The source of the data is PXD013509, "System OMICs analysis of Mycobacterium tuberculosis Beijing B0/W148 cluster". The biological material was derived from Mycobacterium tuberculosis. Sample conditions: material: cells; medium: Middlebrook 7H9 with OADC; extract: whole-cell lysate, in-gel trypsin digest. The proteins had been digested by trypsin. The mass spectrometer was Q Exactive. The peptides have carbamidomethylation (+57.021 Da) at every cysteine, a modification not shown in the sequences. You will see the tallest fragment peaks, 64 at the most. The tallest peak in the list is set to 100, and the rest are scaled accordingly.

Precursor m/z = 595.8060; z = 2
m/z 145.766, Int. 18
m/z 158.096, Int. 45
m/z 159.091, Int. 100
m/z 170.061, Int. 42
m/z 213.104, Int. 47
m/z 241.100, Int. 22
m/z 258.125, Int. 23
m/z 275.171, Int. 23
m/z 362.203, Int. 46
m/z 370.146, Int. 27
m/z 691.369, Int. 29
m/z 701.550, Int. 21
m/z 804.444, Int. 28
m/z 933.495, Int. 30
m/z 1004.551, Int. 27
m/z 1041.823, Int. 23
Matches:
#1 WAEITDLSGAK (99%)
Share of listed intensity explained: 51%
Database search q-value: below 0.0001
Species: Mycobacterium tuberculosis
Neutral mass: 1189.597 Da
Residues the ladder does not order: W1-A2, T5-L7, G9-K11
Fragment matches:
ion	m/z
Imm-W	159.09
b2	258.13
y3	275.17
y4	362.20
y7	691.37
y8	804.44
y9	933.50